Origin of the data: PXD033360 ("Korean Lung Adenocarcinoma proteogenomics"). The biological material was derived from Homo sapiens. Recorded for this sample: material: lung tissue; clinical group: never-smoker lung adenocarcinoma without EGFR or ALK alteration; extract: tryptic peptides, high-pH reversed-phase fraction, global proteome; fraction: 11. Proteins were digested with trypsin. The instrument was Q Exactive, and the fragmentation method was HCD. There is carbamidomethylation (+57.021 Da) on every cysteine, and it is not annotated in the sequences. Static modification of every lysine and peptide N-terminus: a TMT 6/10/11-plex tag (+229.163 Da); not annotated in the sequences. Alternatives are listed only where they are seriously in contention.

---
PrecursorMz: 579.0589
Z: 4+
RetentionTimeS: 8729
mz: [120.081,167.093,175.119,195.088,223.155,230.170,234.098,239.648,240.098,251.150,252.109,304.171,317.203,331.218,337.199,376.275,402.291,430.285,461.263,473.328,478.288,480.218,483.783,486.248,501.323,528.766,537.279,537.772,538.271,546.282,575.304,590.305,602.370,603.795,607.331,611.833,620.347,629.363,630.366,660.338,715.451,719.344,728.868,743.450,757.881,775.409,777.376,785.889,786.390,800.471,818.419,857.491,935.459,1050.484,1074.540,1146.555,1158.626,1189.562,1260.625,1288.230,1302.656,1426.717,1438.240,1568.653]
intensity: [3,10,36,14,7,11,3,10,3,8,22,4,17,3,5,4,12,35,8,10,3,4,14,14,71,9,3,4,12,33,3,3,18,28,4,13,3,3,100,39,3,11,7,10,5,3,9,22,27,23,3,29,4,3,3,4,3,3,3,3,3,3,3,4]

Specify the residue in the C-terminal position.
R, that is, arginine.

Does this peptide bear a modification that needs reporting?
Nope.

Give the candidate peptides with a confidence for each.
SLAELGGHLDQQVEEFRR (prob. 99%)

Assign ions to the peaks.
m/z 175.12: y1
m/z 331.22: y2
m/z 478.29: y3
m/z 239.65: y3^2
m/z 607.33: y4
m/z 304.17: y4^2
m/z 546.28: y8^2
m/z 603.80: y9^2
m/z 660.34: y10^2
m/z 728.87: y11^2
m/z 486.25: y11^3
m/z 785.89: y13^2
m/z 317.20: b1
m/z 430.29: b2
m/z 501.32: b3
m/z 630.37: b4
m/z 743.45: b5
m/z 800.47: b6
m/z 857.49: b7
m/z 611.83: b10^2
m/z 461.26: y3-NH3
m/z 590.31: y4-NH3
m/z 719.34: y5-NH3
m/z 818.42: y6-NH3
m/z 1074.54: y8-NH3
m/z 537.28: y8-H2O^2
m/z 537.77: y8-NH3^2
m/z 1189.56: y9-NH3
m/z 777.38: y13-NH3^2
m/z 402.29: a2
m/z 473.33: a3
m/z 602.37: a4
m/z 715.45: a5
m/z 167.09: int. GH-CO
m/z 195.09: int. GH
m/z 223.16: int. HL-CO
m/z 251.15: int. HL
m/z 252.11: int. GGH
m/z 120.08: imm F
m/z 230.17: cleaved tag
m/z 786.39: y13^2 M+1